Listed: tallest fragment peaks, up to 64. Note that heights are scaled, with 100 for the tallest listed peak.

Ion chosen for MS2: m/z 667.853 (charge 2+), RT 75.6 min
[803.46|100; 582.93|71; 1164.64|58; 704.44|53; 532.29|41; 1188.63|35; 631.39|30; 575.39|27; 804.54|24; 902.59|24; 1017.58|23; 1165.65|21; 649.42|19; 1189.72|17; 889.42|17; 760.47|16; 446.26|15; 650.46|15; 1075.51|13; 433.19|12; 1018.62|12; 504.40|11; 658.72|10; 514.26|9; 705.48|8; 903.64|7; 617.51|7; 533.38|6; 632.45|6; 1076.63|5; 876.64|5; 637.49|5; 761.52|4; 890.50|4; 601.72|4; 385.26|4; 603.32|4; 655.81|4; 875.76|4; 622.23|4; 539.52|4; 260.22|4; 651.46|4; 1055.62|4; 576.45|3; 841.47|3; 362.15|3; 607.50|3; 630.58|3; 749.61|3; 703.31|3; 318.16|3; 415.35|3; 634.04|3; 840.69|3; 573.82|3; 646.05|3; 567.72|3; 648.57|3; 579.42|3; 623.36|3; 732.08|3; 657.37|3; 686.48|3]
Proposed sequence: AVFDVVEEWLK
Certainty: 0.99
Molecular formula: C64H95N13O18
Theoretical neutral mass: 1333.6918 Da
Explained intensity: 82%
Bond coverage: 9 of 10
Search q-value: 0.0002
Precursor neutral mass: 1333.691 Da
Residues whose order the peaks leave open: A1-V2
Marked peaks: y6 at 803.46 | y9^2 at 582.93 | y9 at 1164.64 | y5 at 704.44 | b5 at 532.29 | b10 at 1188.63 | b6 at 631.39 | y4 at 575.39 | y6+i at 804.54 | y7 at 902.59 | y8 at 1017.58 | y9+i at 1165.65 | b10+i at 1189.72 | b8 at 889.42 | b7 at 760.47 | y3 at 446.26 | b9 at 1075.51 | b4 at 433.19 | y8+i at 1018.62 | precursor-H2O^2 at 658.72 | b5-H2O at 514.26 | y5+i at 705.48 | y7+i at 903.64 | b5+i at 533.38 | b9+i at 1076.63 | b7+i at 761.52 | b8+i at 890.50 | y2 at 260.22 | y4+i at 576.45 | b3 at 318.16 | b4-H2O at 415.35 | y5-H2O at 686.48

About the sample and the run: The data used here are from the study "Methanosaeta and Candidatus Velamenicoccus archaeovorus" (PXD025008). Experimental condition: run type: fraction series; organism: Methanosaeta and Candidatus Velamenicoccus archaeovorus (enrichment culture); material: cells; medium: methanogenic medium with limonene as carbon source; extract: 10 000 S pellet (10kS cells); fraction: gel slice 01. The protease used was trypsin. These are CID spectra acquired on LTQ Orbitrap Velos. Fragment m/z values are accurate only to about 0.5.